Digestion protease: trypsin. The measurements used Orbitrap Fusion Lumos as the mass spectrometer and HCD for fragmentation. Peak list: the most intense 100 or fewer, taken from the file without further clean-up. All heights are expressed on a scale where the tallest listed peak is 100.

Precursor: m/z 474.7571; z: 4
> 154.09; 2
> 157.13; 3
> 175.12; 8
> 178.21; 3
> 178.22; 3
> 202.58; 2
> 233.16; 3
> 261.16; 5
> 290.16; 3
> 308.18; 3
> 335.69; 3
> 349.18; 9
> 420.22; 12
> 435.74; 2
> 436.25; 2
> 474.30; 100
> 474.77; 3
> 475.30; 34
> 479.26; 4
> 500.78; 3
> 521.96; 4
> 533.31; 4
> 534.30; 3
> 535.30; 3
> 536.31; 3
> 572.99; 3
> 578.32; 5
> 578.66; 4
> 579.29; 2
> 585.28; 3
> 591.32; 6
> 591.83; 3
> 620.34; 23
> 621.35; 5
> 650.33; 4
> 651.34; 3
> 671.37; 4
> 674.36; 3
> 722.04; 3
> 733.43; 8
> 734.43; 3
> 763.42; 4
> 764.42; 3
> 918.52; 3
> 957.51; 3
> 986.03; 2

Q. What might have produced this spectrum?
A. YGLHNIQISHLSIASSR [almost certain, 99%]

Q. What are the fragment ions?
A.
- y1, 175.12
- internal-GLH, 308.18
- y3, 349.18
- y4, 420.22
- y8^2+, 435.74
- y8^2+ isotope, 436.25
- y9^2+, 479.26
- y5, 533.31
- y16^3+, 578.32
- y16^3+ isotope, 578.66
- b5, 585.28
- y11-NH3^2+, 591.32
- y11-NH3^2+ isotope, 591.83
- y6, 620.34
- y6 isotope, 621.35
- y7, 733.43
- y7 isotope, 734.43
- y9, 957.51

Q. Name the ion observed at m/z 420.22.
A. You are looking at y4 at m/z 420.22, which corresponds to the last 4 residues (ASSR), charge 1+.

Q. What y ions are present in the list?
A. y1, y3, y4, y5, y6, y7, y8, y9 and y16.